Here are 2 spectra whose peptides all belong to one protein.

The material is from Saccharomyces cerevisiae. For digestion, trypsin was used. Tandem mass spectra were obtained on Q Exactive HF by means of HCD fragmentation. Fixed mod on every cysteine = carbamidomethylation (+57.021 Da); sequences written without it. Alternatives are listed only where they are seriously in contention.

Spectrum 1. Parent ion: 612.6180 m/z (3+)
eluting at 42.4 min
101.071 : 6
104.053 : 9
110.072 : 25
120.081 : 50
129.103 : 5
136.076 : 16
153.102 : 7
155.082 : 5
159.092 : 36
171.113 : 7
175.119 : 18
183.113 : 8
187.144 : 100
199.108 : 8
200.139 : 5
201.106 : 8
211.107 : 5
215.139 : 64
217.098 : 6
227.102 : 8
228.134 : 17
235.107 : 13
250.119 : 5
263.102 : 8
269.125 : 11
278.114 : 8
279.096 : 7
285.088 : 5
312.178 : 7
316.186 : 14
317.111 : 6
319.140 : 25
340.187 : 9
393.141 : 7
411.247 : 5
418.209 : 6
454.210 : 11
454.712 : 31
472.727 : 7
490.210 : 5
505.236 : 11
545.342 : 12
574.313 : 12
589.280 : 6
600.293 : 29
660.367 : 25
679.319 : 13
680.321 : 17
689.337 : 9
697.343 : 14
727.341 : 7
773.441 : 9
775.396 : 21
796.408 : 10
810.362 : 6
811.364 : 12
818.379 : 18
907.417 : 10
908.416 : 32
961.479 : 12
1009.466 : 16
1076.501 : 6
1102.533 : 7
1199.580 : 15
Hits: {"INYDMPGNIEDYVHR": 0.99}
Peak assignments:
m/z 600.293: y10^2
m/z 110.072: immonium H
m/z 818.379: y6
m/z 175.119: y1
m/z 228.134: b2
m/z 136.076: immonium Y
m/z 1199.580: y10
m/z 574.313: y4
m/z 269.125: internal PGN
m/z 104.053: immonium M
m/z 689.337: y5
m/z 393.141: internal NYD
m/z 1102.533: y9
m/z 312.178: y2
m/z 200.139: a2
m/z 211.107: b2-NH3
m/z 411.247: y3

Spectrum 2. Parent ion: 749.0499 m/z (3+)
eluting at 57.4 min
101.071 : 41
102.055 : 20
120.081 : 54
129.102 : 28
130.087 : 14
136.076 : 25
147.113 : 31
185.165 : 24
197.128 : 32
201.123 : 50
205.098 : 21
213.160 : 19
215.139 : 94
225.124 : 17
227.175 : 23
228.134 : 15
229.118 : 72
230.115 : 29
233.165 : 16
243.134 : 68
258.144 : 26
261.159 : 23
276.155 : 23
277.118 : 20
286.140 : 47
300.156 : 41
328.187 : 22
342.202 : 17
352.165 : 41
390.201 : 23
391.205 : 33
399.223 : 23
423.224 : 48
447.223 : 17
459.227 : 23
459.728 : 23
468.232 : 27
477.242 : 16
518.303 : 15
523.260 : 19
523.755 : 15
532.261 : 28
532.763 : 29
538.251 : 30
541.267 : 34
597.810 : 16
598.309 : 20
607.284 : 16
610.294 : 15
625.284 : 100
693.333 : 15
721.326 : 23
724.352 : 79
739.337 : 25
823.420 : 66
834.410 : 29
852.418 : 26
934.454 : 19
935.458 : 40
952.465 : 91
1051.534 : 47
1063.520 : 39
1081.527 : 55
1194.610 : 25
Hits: {"ELSASHNITQIVEVVSDFEK": 0.99}
Peak assignments:
m/z 215.139: a2
m/z 952.465: y8
m/z 724.352: y6
m/z 229.118: internal VE
m/z 243.134: b2
m/z 823.420: y7
m/z 1081.527: b10
m/z 120.081: immonium F
m/z 201.123: internal LS
m/z 423.224: y3
m/z 1051.534: y9
m/z 101.071: immonium Q
m/z 935.458: b9-H2O
m/z 1063.520: b10-H2O
m/z 541.267: b10^2
m/z 147.113: y1
m/z 538.251: y4
m/z 230.115: internal TQ
m/z 532.763: b10-H2O^2 13C
m/z 834.410: b8-H2O
m/z 532.261: b10-H2O^2
m/z 129.102: y1-H2O
m/z 468.232: b9-H2O^2
m/z 852.418: b8
m/z 258.144: y2-H2O
m/z 1194.610: b11
m/z 739.337: b7
m/z 185.165: internal IV-CO
m/z 721.326: b7-H2O
m/z 276.155: y2
m/z 328.187: internal VEV
m/z 102.055: a1
m/z 598.309: b11^2 13C
m/z 277.118: internal FE
m/z 934.454: y8-H2O
m/z 213.160: internal IV
m/z 225.124: b2-H2O
m/z 342.202: internal IVE
m/z 477.242: b9^2
m/z 597.810: b11^2
m/z 607.284: b6-H2O
m/z 228.134: internal NI
m/z 130.087: y1-NH3

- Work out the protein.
  ATP-dependent RNA helicase DBP2 (DBP2, P24783).

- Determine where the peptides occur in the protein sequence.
  ELSASHNITQIVEVVSDFEK (325-344), INYDMPGNIEDYVHR (433-447).

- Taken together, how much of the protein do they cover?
  35 of 546 residues covered (6%).